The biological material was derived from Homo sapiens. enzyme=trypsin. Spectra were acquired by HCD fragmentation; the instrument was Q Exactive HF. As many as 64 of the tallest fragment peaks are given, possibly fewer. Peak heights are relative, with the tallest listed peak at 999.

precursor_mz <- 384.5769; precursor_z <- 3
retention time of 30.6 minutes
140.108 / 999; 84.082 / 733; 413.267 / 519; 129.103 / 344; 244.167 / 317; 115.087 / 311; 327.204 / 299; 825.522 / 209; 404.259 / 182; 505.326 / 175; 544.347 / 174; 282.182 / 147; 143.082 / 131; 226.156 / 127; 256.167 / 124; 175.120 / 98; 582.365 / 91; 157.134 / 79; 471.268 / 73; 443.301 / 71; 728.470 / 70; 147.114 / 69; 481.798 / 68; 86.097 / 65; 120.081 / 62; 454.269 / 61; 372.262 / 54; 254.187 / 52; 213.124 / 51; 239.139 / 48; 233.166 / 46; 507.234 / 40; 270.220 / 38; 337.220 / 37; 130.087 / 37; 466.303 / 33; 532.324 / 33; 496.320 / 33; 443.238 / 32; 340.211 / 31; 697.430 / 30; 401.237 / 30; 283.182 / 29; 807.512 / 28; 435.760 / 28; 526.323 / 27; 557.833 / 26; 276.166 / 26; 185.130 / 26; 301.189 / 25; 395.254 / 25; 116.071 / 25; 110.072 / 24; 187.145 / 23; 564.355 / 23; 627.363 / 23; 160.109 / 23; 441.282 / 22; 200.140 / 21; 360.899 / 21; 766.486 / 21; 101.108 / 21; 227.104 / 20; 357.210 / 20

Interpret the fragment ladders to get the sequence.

The precursor has m/z 384.5769 and charge 3+, which gives a neutral mass of 1150.709 Da.

y series from the C-terminal end, starting value H2O + H+ (19.018):
y1 147.114: +128.096 = K
y2 244.167: +97.053 = P
y3 372.262: +128.095 = K
y4 443.301: +71.039 = A
y5 544.347: +101.046 = T
y? 728.470: +184.123 = a gap (could be A + L/I, in either order)
y? 825.522: +97.052 = P
The whole peptide (MH+) lies 326.19 above the last y ion, matching an unassigned stretch

Reading the b ions from the N-terminus, with a proton (1.007) as the start:
b2 143.082: +142.075 = tentatively A + A
b? 327.204: +184.122 = a gap (could be A + L/I, in either order)

These singly charged ions give only part of the sequence: [142.075 Da][184.122 Da]P[184.123 Da]TAKPK.

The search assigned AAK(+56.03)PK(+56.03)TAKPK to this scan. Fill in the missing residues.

Gap 142.075 -> AA (142.074)
Gap 184.122 -> K(+56.03) (184.121)
Gap 184.123 -> K(+56.03) (184.121)
Peptide mass: 1150.707 Da (calculated).

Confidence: 90%
Ions assigned:
y1: 147.11
y2: 244.17
y3: 372.26
y4: 443.30
y5: 544.35
y6: 728.47
y7: 825.52
y7(2+): 413.27
y8(2+): 505.33
y8(3+): 337.22
y9(3+): 360.90
b2: 143.08
b3: 327.20
y1-H2O: 129.10
y1-NH3: 130.09
y2-H2O: 226.16
y7-H2O: 807.51
y7-H2O(2+): 404.26
y8-H2O(2+): 496.32
a2: 115.09
internal AK: 200.14
internal K(+56.03)P-CO: 254.19
internal AK(+56.03): 256.17
internal K(+56.03)P: 282.18
internal TAK: 301.19
internal PK(+56.03)TA: 454.27
internal K(+56.03)PK(+56.03): 466.30
internal PK(+56.03)TAK: 582.37
immonium K-NH3: 84.08
immonium K: 101.11